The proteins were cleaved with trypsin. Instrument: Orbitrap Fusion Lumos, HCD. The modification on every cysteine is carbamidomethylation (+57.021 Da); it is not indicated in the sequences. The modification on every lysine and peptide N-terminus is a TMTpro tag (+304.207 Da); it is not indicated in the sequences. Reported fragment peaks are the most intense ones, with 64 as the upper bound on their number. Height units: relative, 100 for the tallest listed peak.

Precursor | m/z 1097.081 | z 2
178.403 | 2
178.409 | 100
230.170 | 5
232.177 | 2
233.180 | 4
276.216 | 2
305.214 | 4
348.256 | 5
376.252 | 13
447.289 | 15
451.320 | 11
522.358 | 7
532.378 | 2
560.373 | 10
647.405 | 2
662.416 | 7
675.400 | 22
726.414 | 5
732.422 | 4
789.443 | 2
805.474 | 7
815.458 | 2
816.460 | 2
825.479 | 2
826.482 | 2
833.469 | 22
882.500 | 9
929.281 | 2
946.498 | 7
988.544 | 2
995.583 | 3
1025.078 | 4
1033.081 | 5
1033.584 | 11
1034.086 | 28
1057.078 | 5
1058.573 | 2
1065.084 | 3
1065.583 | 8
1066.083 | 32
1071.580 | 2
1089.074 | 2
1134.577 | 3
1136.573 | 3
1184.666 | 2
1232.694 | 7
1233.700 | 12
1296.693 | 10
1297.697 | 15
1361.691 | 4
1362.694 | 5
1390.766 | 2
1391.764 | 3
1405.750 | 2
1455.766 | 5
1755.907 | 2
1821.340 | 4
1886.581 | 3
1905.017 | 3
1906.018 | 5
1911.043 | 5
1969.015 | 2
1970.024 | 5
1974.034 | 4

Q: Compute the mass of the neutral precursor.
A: With 1.00728 as the proton mass, (m/z − 1.00728) × 2 = 2192.147 Da.

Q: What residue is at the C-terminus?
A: Lysine, K.

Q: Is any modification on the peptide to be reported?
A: Yes. Reportable: oxidation on M9 and oxidation on M14.

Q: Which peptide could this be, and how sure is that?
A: AALDGTPGM[Oxidation]IGYGM[Oxidation]AK - very high, 99%

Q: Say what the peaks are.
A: 451.32 -> y1+; 522.36 -> y2+; 726.41 -> y4+; 946.50 -> y6+; 376.25 -> b1+; 447.29 -> b2+; 560.37 -> b3+; 675.40 -> b4+; 732.42 -> b5+; 833.47 -> b6+; 1134.58 -> b9+; 662.42 -> y4-CH4SO+; 825.48 -> y5-CH4SO+; 882.50 -> y6-CH4SO+; 995.58 -> y7-CH4SO+; 1296.69 -> y10-CH4SO+; 815.46 -> b6-H2O+; 348.26 -> a1+; 532.38 -> a3+; 647.41 -> a4+; 805.47 -> a6+; 1065.08 -> parent-CH4SO++; 305.21 -> intact tag; 1297.70 -> y10-CH4SO+ isotope